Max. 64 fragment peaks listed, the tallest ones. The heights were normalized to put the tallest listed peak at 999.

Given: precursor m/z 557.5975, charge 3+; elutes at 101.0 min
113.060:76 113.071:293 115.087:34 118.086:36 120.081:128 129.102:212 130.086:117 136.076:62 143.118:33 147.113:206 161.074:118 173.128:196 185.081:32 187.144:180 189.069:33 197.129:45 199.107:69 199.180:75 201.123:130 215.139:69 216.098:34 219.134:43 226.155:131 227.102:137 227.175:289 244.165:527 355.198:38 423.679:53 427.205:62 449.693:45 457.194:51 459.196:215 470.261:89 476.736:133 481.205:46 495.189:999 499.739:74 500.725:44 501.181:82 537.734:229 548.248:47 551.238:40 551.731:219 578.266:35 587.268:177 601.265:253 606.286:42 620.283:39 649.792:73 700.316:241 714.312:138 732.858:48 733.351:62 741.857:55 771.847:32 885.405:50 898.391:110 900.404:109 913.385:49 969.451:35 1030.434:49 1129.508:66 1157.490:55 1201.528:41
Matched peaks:
129.102: y1-H2O
130.086: y1-NH3
136.076: immonium Y
147.113: y1
161.074: a2
189.069: b2
226.155: y2-H2O
244.165: y2
355.198: y3-H2O
470.261: y4
732.858: y13-H2O^2+
733.351: y13-NH3^2+
741.857: y13^2+
1201.528: b11
Hits:
* GMNTLVGYDLVPEPK + a calcium ion in place of two protons (+37.947 Da) (site open) | uncertain

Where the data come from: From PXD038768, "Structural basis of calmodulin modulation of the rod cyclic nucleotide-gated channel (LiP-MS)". Taxonomy: Bos taurus. Sample conditions: material: rod outer segment membranes. The digest was prepared with trypsin. Fragmentation: HCD; instrument: Orbitrap Exploris 480.